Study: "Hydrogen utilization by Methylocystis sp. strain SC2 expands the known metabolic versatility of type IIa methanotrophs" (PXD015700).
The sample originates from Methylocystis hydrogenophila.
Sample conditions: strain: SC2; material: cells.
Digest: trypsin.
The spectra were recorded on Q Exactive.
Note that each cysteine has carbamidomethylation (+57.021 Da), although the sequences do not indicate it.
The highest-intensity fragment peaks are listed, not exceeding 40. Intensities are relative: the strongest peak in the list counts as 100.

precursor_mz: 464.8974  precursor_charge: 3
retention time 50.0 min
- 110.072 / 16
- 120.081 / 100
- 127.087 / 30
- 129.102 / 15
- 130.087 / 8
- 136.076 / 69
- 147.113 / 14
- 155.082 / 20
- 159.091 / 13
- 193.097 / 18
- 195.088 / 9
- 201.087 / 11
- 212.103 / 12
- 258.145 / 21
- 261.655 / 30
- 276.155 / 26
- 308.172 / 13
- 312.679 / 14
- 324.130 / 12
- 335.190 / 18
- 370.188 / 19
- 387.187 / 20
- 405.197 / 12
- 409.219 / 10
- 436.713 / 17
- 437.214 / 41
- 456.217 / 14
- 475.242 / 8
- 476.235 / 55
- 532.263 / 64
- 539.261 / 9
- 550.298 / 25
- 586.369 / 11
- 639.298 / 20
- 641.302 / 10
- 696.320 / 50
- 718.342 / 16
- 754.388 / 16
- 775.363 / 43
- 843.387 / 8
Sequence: LGHEIFGYAEEK (very strong)
Chemical formula: C64H93N15O20
Share of listed intensity explained: 61%
Cleavages seen: 9 of 11
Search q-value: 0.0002
Protein: DUF2267 domain-containing protein (F7D13_16285, A0ABX6EMB4)
Residues: 96-107
Neutral mass: 1391.670 Da
Identified fragments: Imm-H 110.072; Imm-F 120.081; y1-H2O 129.102; y1-NH3 130.087; Imm-Y 136.076; y1 147.113; int GH 195.088; int AE 201.087; y2-H2O 258.145; y2 276.155; b3 308.172; int GHE 324.130; y3-H2O 387.187; y3 405.197; a4 409.219; b4 437.214; y4 476.235; b5 550.298; y5 639.298; y6 696.320; b7 754.388; y7 843.387
Apparently also in the isolation window: GPGWGGGWR, charge 2, m/z 465.22; its peaks: b2 155.082; b3 212.103; y4 475.242; y5 532.263; y6 718.342; y7 775.363